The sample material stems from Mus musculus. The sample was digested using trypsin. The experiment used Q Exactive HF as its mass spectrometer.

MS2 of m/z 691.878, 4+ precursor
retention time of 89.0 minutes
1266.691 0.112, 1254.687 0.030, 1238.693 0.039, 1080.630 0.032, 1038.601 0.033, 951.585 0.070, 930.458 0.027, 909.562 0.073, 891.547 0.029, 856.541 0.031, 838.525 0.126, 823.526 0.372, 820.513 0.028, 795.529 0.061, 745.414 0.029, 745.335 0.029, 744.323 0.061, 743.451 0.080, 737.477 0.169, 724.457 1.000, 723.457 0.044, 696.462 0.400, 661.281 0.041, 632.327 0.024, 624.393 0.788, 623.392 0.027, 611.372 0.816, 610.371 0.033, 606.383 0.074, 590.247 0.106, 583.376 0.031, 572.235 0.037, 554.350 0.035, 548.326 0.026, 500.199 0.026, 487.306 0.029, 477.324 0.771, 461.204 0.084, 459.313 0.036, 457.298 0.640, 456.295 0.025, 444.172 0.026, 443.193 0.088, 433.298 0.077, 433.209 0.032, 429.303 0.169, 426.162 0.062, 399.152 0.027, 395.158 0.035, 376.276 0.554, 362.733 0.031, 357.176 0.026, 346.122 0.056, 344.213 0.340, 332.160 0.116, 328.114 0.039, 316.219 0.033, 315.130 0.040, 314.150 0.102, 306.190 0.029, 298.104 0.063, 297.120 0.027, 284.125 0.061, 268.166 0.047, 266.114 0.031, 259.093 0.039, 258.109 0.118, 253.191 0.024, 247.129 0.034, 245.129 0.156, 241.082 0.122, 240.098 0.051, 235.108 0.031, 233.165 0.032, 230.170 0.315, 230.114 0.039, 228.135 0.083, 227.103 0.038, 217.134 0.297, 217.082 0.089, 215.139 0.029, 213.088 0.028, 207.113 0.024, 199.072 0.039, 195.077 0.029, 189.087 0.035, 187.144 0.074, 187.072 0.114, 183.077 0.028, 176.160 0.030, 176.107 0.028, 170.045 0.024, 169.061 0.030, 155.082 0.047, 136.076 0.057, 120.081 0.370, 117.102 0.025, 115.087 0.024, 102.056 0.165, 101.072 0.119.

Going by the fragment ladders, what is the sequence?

The 4+ precursor ion, m/z 691.878, has neutral mass 2763.483 Da.

y series read C-terminus first; origin at water plus a proton (19.018):
y1 376.276: +357.258 = K(+229.16)
y2 477.324: +101.048 = T
y3 624.393: +147.069 = F
y4 737.477: +113.084 = L/I
y5 838.525: +101.048 = T
y6 909.562: +71.037 = A
y7 1038.601: +129.039 = E
y9 1254.687: +216.086 = perhaps D + T, or E + S (order unknown)
The whole peptide (MH+) lies 1509.80 above the last y ion, matching a stretch that the mass alone does not identify

b series from the N-terminal end, starting value H+ (1.007):
b1 344.213: +343.206 = N with the terminal +229.16
b2 457.298: +113.085 = L/I
b3 554.350: +97.052 = P
b4 611.372: +57.022 = G
b5 724.457: +113.085 = L/I
b6 823.526: +99.069 = V
b7 951.585: +128.059 = Q
b8 1080.630: +129.045 = E
b? 1266.691: +186.061 = perhaps W, or A + D, or E + G (order unknown)

Joining the ladders at b 1266.691 and y 1254.687: 244.12 = perhaps F + P, or L/I + M (order unknown)

Combined: [TMT6plex]-NLPGLVQE<186.061><244.12><216.086>EATLFTK[TMT6plex]. These steps give only the mass of each gap. I and L are not distinguished.

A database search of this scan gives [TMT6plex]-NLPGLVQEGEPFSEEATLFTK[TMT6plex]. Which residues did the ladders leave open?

The gap of 186.061 is GE, calculated 186.064.
The gap of 244.12 is PF, calculated 244.121.
The gap of 216.086 is SE, calculated 216.075.
Peptide mass: 2763.474 Da (calculated).

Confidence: 99%
Identified fragments:
b5: 724.457
b4: 611.372
y3: 624.393
y2: 477.324
b2: 457.298
y1: 376.276
a5: 696.462
b6: 823.526
Imm-F: 120.081
b1: 344.213
whole tag: 230.170
internal-PF-28: 217.134
y4: 737.477
a2: 429.303
Imm-E: 102.056
internal-PF: 245.129
y5: 838.525
internal-EE-18: 241.082
Imm-Q: 101.072
internal-QE: 258.109
internal-PFS: 332.160
internal-EG: 187.072
b10: 1266.691
internal-PFSEE: 590.247
internal-PFS-18: 314.150
internal-SE: 217.082
internal-EPFS: 461.204
internal-VQ: 228.135
y3-18: 606.383
internal-TL-28: 187.144
y6: 909.562
b7: 951.585
internal-GEP: 284.125
a6: 795.529
internal-SEE: 346.122
internal-QE-18: 240.098
internal-LPG: 268.166
internal-PG: 155.082
internal-PFSEEA: 661.281
internal-QEG: 315.130
internal-QE-28: 230.114
internal-SEE-18: 328.114
a10: 1238.693
internal-SE-18: 199.072
internal-EE: 259.093
internal-EP: 227.103
y2-18: 459.313
internal-SE-28: 189.087
b3: 554.350
y7: 1038.601
a1: 316.219
b8: 1080.630
a4: 583.376
internal-GEP-18: 266.114
internal-FS: 235.108
y9: 1254.687
internal-EG-18: 169.061
internal-TL: 215.139
y6-18: 891.547
y5-18: 820.513
internal-QEG-18: 297.120
internal-QEGE: 444.172
internal-VQE: 357.176
internal-FS-28: 207.113